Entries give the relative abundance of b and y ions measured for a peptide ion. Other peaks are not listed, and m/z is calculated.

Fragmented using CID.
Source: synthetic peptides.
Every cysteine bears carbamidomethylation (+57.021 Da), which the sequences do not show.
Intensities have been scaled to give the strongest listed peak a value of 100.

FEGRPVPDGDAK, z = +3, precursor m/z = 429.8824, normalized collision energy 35
• 218.15 — 21 = y2
• 277.12 — 16 = b2
• 301.64 — 15 = y6++
• 343.68 — 19 = b6++
• 390.20 — 3 = y4
• 392.21 — 3 = b7++
• 449.72 — 1 = b8++
• 490.24 — 2 = b4
• 505.23 — 5 = y5
• 506.26 — 100 = y10++
• 535.75 — 42 = b10++
• 571.27 — 17 = b11++
• 602.28 — 16 = y6
• 686.36 — 17 = b6

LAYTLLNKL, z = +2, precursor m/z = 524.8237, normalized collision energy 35
• 185.13 — 8 = b2
• 244.17 — 1 = y4++
• 260.20 — 4 = y2
• 348.19 — 8 = b3
• 351.23 — 1 = y6++
• 374.24 — 12 = y3
• 432.76 — 16 = y7++
• 449.24 — 7 = b4
• 459.28 — 100 = b8++
• 468.28 — 14 = y8++
• 487.32 — 24 = y4
• 562.32 — 13 = b5
• 600.41 — 6 = y5
• 675.41 — 13 = b6
• 701.46 — 13 = y6
• 789.45 — 8 = b7
• 864.52 — 29 = y7
• 917.55 — 29 = b8
• 935.56 — 4 = y8

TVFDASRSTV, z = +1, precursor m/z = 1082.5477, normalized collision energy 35
• 462.27 — 2 = y4
• 534.26 — 2 = b5
• 549.30 — 3 = y5
• 620.34 — 100 = y6
• 621.29 — 3 = b6
• 735.36 — 6 = y7
• 777.39 — 19 = b7
• 864.42 — 5 = b8
• 882.43 — 6 = y8
• 965.47 — 7 = b9
• 981.50 — 2 = y9

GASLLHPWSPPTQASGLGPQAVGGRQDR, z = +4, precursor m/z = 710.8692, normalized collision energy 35
• 442.27 — 3 = b5
• 475.25 — 3 = b9++
• 490.26 — 1 = y15+++
• 523.77 — 8 = b10++
• 532.94 — 3 = y16+++
• 542.29 — 11 = y10++
• 570.80 — 51 = y11++
• 572.30 — 10 = b11++
• 579.32 — 14 = b6
• 598.98 — 4 = y18+++
• 622.82 — 13 = b12++
• 627.34 — 20 = y12++
• 631.33 — 100 = y5
• 655.85 — 54 = y13++
• 660.34 — 11 = y20+++
• 676.38 — 3 = b7
• 686.85 — 15 = b13++
• 688.35 — 3 = y6
• 699.37 — 89 = y14++
• 722.37 — 14 = b14++
• 734.88 — 61 = y15++
• 754.72 — 11 = y22+++
• 765.89 — 24 = b15++
• 787.42 — 1 = y7
• 794.40 — 18 = b16++
• 798.91 — 20 = y16++
• 800.40 — 8 = y23+++
• 808.42 — 3 = b25+++
• 838.10 — 6 = y24+++
• 849.44 — 10 = y17++
• 850.94 — 24 = b17++
• 858.45 — 3 = y8
• 862.46 — 8 = b8
• 875.79 — 6 = y25+++
• 879.45 — 8 = b18++
• 889.45 — 15 = b27+++
• 897.96 — 14 = y18++
• 904.80 — 15 = y26+++
• 928.48 — 1 = y27+++
• 946.49 — 3 = y19++
• 949.49 — 51 = b9
• 990.01 — 1 = y20++
• 1046.54 — 1 = b10
• 1244.64 — 1 = b12

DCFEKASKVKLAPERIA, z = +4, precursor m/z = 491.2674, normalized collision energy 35
• 276.06 — 7 = b2
• 293.17 — 30 = y5++
• 328.69 — 2 = y6++
• 359.24 — 3 = y3
• 376.16 — 1 = b6++
• 398.54 — 1 = b10+++
• 404.59 — 2 = y11+++
• 423.13 — 2 = b3
• 428.27 — 3 = y12+++
• 436.23 — 2 = b11+++
• 449.28 — 2 = y8++
• 459.91 — 15 = b12+++
• 470.96 — 20 = y13+++
• 483.72 — 2 = b8++
• 498.81 — 2 = y9++
• 513.98 — 5 = y14+++
• 552.18 — 16 = b4
• 562.86 — 100 = y10++
• 585.34 — 28 = y5
• 587.31 — 4 = b15+++
• 597.30 — 4 = b10++
• 606.38 — 3 = y11++
• 616.35 — 9 = y16+++
• 625.00 — 4 = b16+++
• 641.90 — 5 = y12++
• 653.84 — 2 = b11++
• 656.37 — 6 = y6
• 680.27 — 4 = b5
• 689.36 — 13 = b12++
• 705.94 — 5 = y13++
• 751.31 — 1 = b6
• 769.46 — 3 = y7
• 770.46 — 2 = y14++

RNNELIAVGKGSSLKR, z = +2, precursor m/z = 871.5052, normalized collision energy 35
• 385.19 — 4 = b3
• 514.24 — 24 = b4
• 590.36 — 4 = y5
• 627.32 — 8 = b5
• 647.38 — 12 = y6
• 740.40 — 12 = b6
• 775.48 — 16 = y7
• 784.45 — 56 = b15++
• 793.45 — 100 = y15++
• 811.44 — 16 = b7
• 832.50 — 68 = y8
• 910.51 — 20 = b8
• 931.57 — 12 = y9
• 967.53 — 12 = b9
• 1002.61 — 24 = y10
• 1095.63 — 16 = b10
• 1115.69 — 16 = y11
• 1228.77 — 36 = y12
• 1357.82 — 4 = y13
• 1471.86 — 8 = y14
• 1567.89 — 84 = b15
• 1585.90 — 12 = y15

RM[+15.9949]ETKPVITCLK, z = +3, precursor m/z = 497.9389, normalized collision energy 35
• 147.11 — 2 = y1
• 304.14 — 2 = b2
• 331.67 — 3 = b5++
• 380.19 — 9 = b6++
• 415.74 — 100 = y7++
• 420.23 — 6 = y3
• 429.73 — 17 = b7++
• 433.19 — 28 = b3
• 479.79 — 14 = y8++
• 486.27 — 23 = b8++
• 521.28 — 22 = y4
• 530.32 — 22 = y9++
• 534.23 — 25 = b4
• 536.79 — 3 = b9++
• 616.81 — 8 = b10++
• 634.36 — 69 = y5
• 662.33 — 66 = b5
• 668.35 — 2 = y11++
• 673.35 — 9 = b11++
• 733.43 — 19 = y6
• 830.48 — 55 = y7

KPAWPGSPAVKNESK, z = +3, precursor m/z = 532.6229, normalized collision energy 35
• 226.15 — 5 = b2
• 234.14 — 30 = y2
• 242.14 — 2 = b4++
• 297.19 — 2 = b3
• 303.17 — 2 = y5++
• 352.70 — 4 = y6++
• 362.69 — 3 = b7++
• 388.22 — 2 = y7++
• 411.22 — 4 = b8++
• 436.75 — 42 = y8++
• 446.74 — 6 = b9++
• 477.23 — 12 = y4
• 480.26 — 7 = y9++
• 483.27 — 21 = b4
• 496.27 — 6 = b10++
• 508.77 — 3 = y10++
• 557.30 — 30 = y11++
• 560.32 — 3 = b11++
• 580.32 — 1 = b5
• 605.33 — 15 = y5
• 617.34 — 4 = b12++
• 637.35 — 5 = b6
• 650.34 — 39 = y12++
• 681.86 — 76 = b13++
• 685.86 — 24 = y13++
• 704.39 — 20 = y6
• 724.38 — 21 = b7
• 725.38 — 25 = b14++
• 734.38 — 100 = y14++
• 775.43 — 6 = y7
• 872.48 — 10 = y8
• 892.47 — 7 = b9
• 991.54 — 8 = b10
• 1113.59 — 10 = y11

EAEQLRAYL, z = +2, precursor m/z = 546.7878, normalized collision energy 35
• 201.09 — 3 = b2
• 295.17 — 18 = y2
• 330.13 — 3 = b3
• 364.19 — 1 = b6++
• 366.20 — 7 = y3
• 382.23 — 2 = y6++
• 399.71 — 2 = b7++
• 446.75 — 6 = y7++
• 458.19 — 27 = b4
• 481.24 — 100 = b8++
• 522.30 — 34 = y4
• 571.27 — 5 = b5
• 635.39 — 20 = y5
• 727.37 — 9 = b6
• 763.45 — 12 = y6
• 798.41 — 15 = b7
• 892.49 — 6 = y7
• 961.47 — 10 = b8

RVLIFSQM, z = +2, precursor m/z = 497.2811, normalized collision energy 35
• 150.06 — 11 = y1
• 256.18 — 1 = b2
• 278.12 — 13 = y2
• 315.21 — 5 = b5++
• 358.73 — 10 = b6++
• 365.15 — 34 = y3
• 369.26 — 14 = b3
• 422.76 — 41 = b7++
• 482.34 — 100 = b4
• 512.22 — 44 = y4
• 625.30 — 12 = y5
• 629.41 — 64 = b5
• 716.45 — 29 = b6
• 738.39 — 2 = y6
• 844.50 — 65 = b7

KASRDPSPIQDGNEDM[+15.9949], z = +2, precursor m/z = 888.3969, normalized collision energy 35
• 281.08 — 2 = y2
• 410.12 — 1 = y3
• 443.27 — 5 = b4
• 524.17 — 1 = y4
• 540.79 — 2 = b10++
• 558.30 — 71 = b5
• 581.19 — 13 = y5
• 598.31 — 11 = b11++
• 683.84 — 5 = b13++
• 696.21 — 5 = y6
• 742.38 — 10 = b7
• 748.36 — 18 = b14++
• 788.83 — 6 = y14++
• 805.87 — 100 = b15++
• 824.27 — 19 = y7
• 839.44 — 2 = b8
• 952.52 — 20 = b9
• 1034.41 — 18 = y9
• 1080.58 — 17 = b10
• 1195.61 — 56 = b11
• 1218.49 — 51 = y11
• 1252.63 — 2 = b12
• 1333.52 — 2 = y12
• 1366.67 — 1 = b13
• 1576.65 — 2 = y14

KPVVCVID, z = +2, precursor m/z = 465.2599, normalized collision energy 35
• 134.04 — 3 = y1
• 226.15 — 3 = b2
• 247.13 — 18 = y2
• 292.66 — 2 = b5++
• 325.22 — 5 = b3
• 342.20 — 22 = b6++
• 346.20 — 2 = y3
• 398.74 — 100 = b7++
• 424.29 — 23 = b4
• 506.23 — 16 = y4
• 584.32 — 8 = b5
• 605.30 — 3 = y5
• 683.39 — 78 = b6
• 704.36 — 2 = y6
• 796.47 — 41 = b7